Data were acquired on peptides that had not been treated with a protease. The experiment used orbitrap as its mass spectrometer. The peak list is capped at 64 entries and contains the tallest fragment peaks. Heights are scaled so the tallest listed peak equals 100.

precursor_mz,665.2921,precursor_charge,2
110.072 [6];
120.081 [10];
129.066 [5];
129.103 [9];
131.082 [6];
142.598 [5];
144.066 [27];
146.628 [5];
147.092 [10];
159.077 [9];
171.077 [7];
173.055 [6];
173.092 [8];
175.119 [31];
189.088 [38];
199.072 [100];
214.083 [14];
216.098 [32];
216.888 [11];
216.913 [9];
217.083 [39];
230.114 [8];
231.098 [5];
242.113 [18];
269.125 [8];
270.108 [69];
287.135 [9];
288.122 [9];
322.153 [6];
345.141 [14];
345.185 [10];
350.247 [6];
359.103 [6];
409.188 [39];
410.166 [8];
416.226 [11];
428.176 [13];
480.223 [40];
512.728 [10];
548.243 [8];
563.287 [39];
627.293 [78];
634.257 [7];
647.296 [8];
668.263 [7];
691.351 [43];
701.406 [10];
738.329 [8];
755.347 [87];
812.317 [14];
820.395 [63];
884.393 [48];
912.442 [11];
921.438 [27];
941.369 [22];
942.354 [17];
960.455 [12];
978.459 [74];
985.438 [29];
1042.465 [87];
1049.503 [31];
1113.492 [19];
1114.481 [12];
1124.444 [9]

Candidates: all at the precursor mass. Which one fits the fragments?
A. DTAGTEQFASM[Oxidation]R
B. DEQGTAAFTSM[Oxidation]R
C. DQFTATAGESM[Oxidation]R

A

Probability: 0.99
Peak identities:
y1: 175.119
y2: 322.153
y3: 409.188
y4: 480.223
y5: 627.293
y6: 755.347
y7: 884.393
y8: 985.438
y9: 1042.465
y10: 1113.492
b2: 217.083
b3: 288.122
b4: 345.141
y4-CH4SO: 416.226
y6-CH4SO: 691.351
y6-NH3: 738.329
y7-CH4SO: 820.395
y8-CH4SO: 921.438
y9-CH4SO: 978.459
y9-H2O++: 512.728
y10-CH4SO: 1049.503
y10-H2O++: 548.243
b2-H2O: 199.072
b3-H2O: 270.108
b5-H2O: 428.176
a2: 189.088
AG internal: 129.066
GT-CO internal: 131.082
GT internal: 159.077
TA internal: 173.092
TAG internal: 230.114
TE internal: 231.098
imm. F: 120.081